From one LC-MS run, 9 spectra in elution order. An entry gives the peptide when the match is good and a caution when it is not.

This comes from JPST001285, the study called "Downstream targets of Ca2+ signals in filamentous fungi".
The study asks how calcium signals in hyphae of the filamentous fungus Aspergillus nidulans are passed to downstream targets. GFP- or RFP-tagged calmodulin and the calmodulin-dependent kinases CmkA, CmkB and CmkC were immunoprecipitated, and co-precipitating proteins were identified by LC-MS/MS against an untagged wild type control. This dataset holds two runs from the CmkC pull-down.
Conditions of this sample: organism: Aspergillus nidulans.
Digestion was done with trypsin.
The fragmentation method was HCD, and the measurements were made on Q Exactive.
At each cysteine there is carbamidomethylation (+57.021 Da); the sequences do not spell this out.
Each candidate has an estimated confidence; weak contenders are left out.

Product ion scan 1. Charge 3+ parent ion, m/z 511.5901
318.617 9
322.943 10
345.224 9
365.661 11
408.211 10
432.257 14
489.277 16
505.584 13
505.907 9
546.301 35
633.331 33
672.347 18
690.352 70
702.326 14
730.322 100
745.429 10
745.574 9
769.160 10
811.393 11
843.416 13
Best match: MEPRESLGSSRQR [80%]
Neutral mass: 1531.748 Da
Interpreted peaks: {"b6 2+": 365.661, "precursor-H2O 3+": 505.584, "precursor-NH3 3+": 505.907, "y4": 546.301, "y5": 633.331, "y6-H2O": 672.347, "y6": 690.352, "b6": 730.322, "b7": 843.416}

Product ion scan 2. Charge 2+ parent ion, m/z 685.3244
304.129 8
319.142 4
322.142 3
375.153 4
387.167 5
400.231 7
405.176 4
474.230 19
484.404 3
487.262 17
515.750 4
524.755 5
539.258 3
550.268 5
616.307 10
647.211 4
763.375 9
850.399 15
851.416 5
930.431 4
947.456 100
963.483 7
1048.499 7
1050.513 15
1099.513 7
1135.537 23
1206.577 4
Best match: YASTPSFESPQR [99%]
Neutral mass: 1368.634 Da
Interpreted peaks: {"b3-H2O": 304.129, "b3": 322.142, "y3": 400.231, "b4-H2O": 405.176, "y8 2+": 474.230, "y4": 487.262, "y9-H2O 2+": 515.750, "y9 2+": 524.755, "y5": 616.307, "y6": 763.375, "y7": 850.399, "y8-NH3": 930.431, "y8": 947.456, "y9": 1048.499, "y10": 1135.537, "y11": 1206.577}

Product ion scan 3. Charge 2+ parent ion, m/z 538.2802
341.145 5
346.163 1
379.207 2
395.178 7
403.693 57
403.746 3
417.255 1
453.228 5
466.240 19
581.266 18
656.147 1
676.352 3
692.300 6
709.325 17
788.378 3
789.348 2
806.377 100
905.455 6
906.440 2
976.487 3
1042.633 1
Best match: VAVPQDSGFR [99%]
Neutral mass: 1074.546 Da
Interpreted peaks: {"internal PQD": 341.145, "y6-H2O 2+": 346.163, "y3": 379.207, "y7-NH3 2+": 395.178, "y7 2+": 403.693, "y8 2+": 453.228, "y4": 466.240, "y5": 581.266, "y6-NH3": 692.300, "y6": 709.325, "y7-NH3": 789.348, "y7": 806.377, "y9": 976.487}

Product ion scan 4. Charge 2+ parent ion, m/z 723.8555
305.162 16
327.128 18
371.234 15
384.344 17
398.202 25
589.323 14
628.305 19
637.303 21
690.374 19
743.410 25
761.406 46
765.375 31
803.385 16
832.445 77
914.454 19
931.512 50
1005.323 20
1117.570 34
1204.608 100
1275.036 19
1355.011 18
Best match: NQSGEVAATAEELK [99%]
Neutral mass: 1445.696 Da
Interpreted peaks: {"y3-H2O": 371.234, "y5": 589.323, "y6": 690.374, "y7": 761.406, "y8": 832.445, "y9": 931.512, "y11": 1117.570, "y12": 1204.608}

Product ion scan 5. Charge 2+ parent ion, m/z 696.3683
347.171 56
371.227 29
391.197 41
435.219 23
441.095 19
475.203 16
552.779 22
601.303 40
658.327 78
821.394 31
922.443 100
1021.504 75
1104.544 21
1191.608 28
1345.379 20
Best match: SLAVVTYGPGASNR [90%]
Neutral mass: 1390.722 Da
Interpreted peaks: {"b4": 371.227, "y6": 601.303, "y7": 658.327, "y8": 821.394, "y9": 922.443, "y10": 1021.504, "y12": 1191.608}

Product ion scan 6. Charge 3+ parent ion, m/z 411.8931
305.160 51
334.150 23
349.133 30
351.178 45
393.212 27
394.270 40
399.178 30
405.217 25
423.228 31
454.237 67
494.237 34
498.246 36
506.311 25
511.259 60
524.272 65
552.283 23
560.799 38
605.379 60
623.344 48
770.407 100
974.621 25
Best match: LVNHFVTEFK [99%]
Neutral mass: 1232.657 Da
Interpreted peaks: {"internal VNH": 351.178, "internal NHF": 399.178, "y3-H2O": 405.217, "y3": 423.228, "y7 2+": 454.237, "internal VNHF": 498.246, "y8 2+": 511.259, "y4": 524.272, "y9-NH3 2+": 552.283, "y9 2+": 560.799, "y5": 623.344, "y6": 770.407}

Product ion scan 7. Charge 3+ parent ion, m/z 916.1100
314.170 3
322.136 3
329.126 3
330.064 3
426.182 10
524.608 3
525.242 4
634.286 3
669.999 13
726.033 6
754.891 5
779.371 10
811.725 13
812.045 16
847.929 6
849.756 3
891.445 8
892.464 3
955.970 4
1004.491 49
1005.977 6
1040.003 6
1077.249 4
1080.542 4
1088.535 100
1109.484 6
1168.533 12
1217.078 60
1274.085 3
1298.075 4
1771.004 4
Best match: EALPCPAPESGESGSAYSSILNRPTR [90%]
Neutral mass: 2745.308 Da
Interpreted peaks: {"b3": 314.170, "internal CPA": 329.126, "internal PCPA": 426.182, "y14 2+": 754.891, "y23 3+": 811.725, "y16 2+": 847.929, "y17 2+": 891.445, "y18 2+": 955.970, "y19 2+": 1004.491, "y20 2+": 1040.003, "y21 2+": 1088.535, "b11": 1109.484, "y22 2+": 1168.533, "y23 2+": 1217.078}

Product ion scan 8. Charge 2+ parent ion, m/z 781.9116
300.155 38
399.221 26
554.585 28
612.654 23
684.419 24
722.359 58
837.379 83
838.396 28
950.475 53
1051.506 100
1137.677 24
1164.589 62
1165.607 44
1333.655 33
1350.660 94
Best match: VIGELTLDQAYGGAR [90%]
Neutral mass: 1561.809 Da
Interpreted peaks: {"internal IGE": 300.155, "b4": 399.221, "y7": 722.359, "y8": 837.379, "y9": 950.475, "y10": 1051.506, "y11": 1164.589, "y13-NH3": 1333.655, "y13": 1350.660}

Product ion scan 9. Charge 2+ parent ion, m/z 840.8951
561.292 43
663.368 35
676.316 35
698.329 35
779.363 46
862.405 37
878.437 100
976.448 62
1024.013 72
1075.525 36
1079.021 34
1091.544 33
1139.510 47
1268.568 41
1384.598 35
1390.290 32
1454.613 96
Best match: ILADEYNWDVTDAR [99%]
Neutral mass: 1679.776 Da
Interpreted peaks: {"y5": 561.292, "y6": 676.316, "y7": 862.405, "y8": 976.448, "y9": 1139.510, "y10": 1268.568, "y12": 1454.613}